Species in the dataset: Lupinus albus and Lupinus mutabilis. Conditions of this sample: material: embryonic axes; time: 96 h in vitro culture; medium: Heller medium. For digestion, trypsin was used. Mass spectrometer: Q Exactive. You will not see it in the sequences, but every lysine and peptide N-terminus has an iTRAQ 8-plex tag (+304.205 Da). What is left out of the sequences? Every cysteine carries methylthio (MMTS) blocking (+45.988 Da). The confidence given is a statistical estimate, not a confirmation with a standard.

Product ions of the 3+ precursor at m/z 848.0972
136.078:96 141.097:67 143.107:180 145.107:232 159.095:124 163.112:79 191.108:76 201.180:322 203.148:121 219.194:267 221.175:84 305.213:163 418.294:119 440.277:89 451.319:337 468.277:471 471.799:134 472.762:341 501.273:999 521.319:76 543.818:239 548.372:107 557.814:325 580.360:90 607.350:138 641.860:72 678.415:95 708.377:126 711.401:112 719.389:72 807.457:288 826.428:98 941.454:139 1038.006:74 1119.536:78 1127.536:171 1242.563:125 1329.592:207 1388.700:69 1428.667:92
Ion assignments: {"y1+": 451.32, "y2+": 580.36, "y3+": 711.40, "y4+": 826.43, "y5+": 941.45, "y6+": 1127.54, "y7+": 1242.56, "y8+": 1329.59, "y9+": 1428.67, "y15++": 1038.01, "b1+": 468.28, "b3+": 678.42, "b4+": 807.46, "b5++": 472.76, "b6++": 501.27, "b7++": 557.81, "b8++": 607.35, "b10++": 708.38, "b9-H2O++": 641.86, "a1+": 440.28, "imm(Y)": 136.08, "imm(W)": 159.10, "whole tag": 305.21}
Top candidate: YPIEHGIVSN(deam)WDDMEK - very high
PTMs: deamidation on N10
Monoisotopic mass: 2541.2671 Da
Error: +1.0 ppm
Share of listed intensity explained: 67%
Backbone bonds with an ion: 14 of 15
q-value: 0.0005
Observed mass: 2541.270 Da
Order taken from the database: P2-I3